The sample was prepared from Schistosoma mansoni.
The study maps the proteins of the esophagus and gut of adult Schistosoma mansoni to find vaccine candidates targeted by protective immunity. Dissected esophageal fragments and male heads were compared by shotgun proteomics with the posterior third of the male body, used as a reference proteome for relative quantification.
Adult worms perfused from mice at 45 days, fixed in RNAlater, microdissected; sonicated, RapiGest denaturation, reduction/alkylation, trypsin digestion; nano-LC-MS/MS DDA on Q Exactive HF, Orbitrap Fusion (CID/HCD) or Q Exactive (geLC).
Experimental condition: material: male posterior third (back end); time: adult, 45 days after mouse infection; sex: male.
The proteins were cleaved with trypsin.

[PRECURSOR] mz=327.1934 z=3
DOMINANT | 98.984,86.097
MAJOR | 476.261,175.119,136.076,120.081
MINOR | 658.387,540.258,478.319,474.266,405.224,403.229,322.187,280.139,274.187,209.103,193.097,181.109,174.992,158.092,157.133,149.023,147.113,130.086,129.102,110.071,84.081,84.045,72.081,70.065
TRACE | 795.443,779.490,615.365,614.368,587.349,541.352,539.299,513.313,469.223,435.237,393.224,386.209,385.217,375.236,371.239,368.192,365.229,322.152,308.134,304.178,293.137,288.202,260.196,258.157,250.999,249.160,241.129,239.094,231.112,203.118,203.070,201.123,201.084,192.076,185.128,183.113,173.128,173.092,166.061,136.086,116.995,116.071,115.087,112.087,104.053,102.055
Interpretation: LAHALAEVR
Match probability: 99%
PTMs: none
Chemical formula: C43H74N14O12
Calculated mass: 978.5611 Da
Precursor error: -2.7 ppm
Matched intensity: 42%
Bond coverage: 7 of 8
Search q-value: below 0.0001
Stretches of unproven order: L1-A2
Matched peaks: {"72.081": "V immonium", "84.045": "E-18 immonium", "86.097": "L/I immonium", "102.055": "E immonium", "110.071": "H immonium", "112.087": "R-17 immonium", "157.133": "a2", "158.092": "y1-17", "175.119": "y1", "185.128": "b2", "274.187": "y2", "280.139": "int(AHA)", "304.178": "b3-18", "322.187": "b3", "365.229": "a4", "385.217": "y3-18", "393.224": "b4", "403.229": "y3", "474.266": "y4", "587.349": "y5", "658.387": "y6", "795.443": "y7"}